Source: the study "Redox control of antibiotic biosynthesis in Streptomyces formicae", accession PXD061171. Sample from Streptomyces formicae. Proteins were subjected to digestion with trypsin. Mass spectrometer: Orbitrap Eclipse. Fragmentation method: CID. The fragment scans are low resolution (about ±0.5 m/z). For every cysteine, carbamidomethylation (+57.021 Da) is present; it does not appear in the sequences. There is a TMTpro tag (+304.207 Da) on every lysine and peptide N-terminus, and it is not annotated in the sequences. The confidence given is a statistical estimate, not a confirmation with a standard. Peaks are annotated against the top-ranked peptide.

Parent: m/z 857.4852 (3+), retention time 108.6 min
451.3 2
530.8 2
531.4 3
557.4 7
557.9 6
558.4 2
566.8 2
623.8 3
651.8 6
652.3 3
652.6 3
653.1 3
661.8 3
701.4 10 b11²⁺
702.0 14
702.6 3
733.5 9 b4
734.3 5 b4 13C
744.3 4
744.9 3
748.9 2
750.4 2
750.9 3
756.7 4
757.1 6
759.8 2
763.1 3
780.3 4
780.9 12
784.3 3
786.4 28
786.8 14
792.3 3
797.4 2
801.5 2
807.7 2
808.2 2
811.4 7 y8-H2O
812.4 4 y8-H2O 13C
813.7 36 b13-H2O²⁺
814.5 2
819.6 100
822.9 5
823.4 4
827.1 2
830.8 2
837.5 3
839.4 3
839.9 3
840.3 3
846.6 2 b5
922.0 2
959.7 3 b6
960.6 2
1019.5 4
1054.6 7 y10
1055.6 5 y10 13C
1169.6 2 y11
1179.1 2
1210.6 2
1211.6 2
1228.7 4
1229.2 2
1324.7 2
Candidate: FPALLITANGVDQPVTLTEAVP
Est. probability: 0.60
Neutral mass: 2569.434 Da